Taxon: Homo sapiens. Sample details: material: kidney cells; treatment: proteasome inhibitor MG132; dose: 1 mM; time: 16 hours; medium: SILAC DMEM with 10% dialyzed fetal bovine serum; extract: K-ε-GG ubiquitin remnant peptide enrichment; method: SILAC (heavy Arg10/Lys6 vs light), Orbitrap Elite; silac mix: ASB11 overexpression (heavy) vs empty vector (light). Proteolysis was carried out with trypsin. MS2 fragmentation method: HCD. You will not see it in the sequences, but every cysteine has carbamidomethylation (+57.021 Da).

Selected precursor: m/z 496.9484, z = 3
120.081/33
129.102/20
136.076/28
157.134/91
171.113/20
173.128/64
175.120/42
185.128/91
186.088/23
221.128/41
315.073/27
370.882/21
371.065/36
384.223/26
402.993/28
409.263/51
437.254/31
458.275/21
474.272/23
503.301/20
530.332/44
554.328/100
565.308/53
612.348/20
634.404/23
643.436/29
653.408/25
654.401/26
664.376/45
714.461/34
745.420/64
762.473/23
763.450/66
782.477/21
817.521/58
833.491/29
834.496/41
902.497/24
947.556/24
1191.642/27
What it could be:
#1 GQQIGK[GG]VVQVYR - 0.99
Modifications: a diglycine remnant of ubiquitin on K6 | Formula: C65H109N21O19 | Error: +1.7 ppm | Intensity explained: 20% | Cleavages seen: 7 of 11 | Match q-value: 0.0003 | Residues the ladder does not order: G1-Q2, Q3-G5, V10-Y11
Peak assignments:
- imm. Y, 136.08
- y1, 175.12
- b2, 186.09
- y3, 437.25
- y7^2+, 503.30
- y4, 565.31
- y5, 664.38
- y6, 763.45